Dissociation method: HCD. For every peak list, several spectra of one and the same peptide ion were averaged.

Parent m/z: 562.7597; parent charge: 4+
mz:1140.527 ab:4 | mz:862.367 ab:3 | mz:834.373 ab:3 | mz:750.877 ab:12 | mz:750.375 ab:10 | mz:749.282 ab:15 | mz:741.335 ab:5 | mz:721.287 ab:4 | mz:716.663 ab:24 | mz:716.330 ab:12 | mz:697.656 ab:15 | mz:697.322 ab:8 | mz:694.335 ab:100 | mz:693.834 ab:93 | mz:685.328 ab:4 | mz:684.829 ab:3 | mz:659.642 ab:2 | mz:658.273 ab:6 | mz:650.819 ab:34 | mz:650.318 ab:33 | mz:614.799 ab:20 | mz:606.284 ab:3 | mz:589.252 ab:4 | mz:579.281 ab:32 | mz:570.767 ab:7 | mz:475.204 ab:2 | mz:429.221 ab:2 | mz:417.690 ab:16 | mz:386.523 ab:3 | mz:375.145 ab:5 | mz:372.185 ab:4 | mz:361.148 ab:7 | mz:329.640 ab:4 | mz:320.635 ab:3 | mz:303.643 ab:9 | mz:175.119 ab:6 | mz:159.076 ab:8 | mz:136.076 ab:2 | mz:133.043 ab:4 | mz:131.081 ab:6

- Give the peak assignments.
  175.119 (y1); 741.335 (y6); 579.281 (y9^2); 386.523 (y9^3); 614.799 (y10^2); 650.318 (y11^2); 693.834 (y12^2); 750.375 (y13^2); 697.322 (y17^3); 716.330 (y18^3); 159.076 (b2); 429.221 (b4); 589.252 (b5); 749.282 (b6); 375.145 (b6^2); 862.367 (b7); 475.204 (b8^2); 1140.527 (y9-17); 570.767 (y9-17^2); 606.284 (y10-17^2); 684.829 (y12-18^2); 131.081 (a2); 721.287 (a6); 834.373 (a7); 133.043 (immonium C(cam)); 136.076 (immonium Y); 650.819 (y11^2 isotope); 685.328 (y12-18^2 isotope); 694.335 (y12^2 isotope); 697.656 (y17^3 isotope); 716.663 (y18^3 isotope); 750.877 (y13^2 isotope)

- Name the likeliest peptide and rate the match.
  TGNRC(+57.02)C(+57.02)ISAAPYRGVSC(+57.02)YR
Assignment confidence: very strong, 99%
Could also be: none

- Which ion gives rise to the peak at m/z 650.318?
  That peak, m/z 650.318, is y11^2: the last 11 residues (AAPYRGVSCYR), charge 2+.

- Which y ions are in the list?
  y1, y6, y9, y10, y11, y12, y13, y17 and y18.

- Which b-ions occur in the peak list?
  b2, b4, b5, b6, b7 and b8.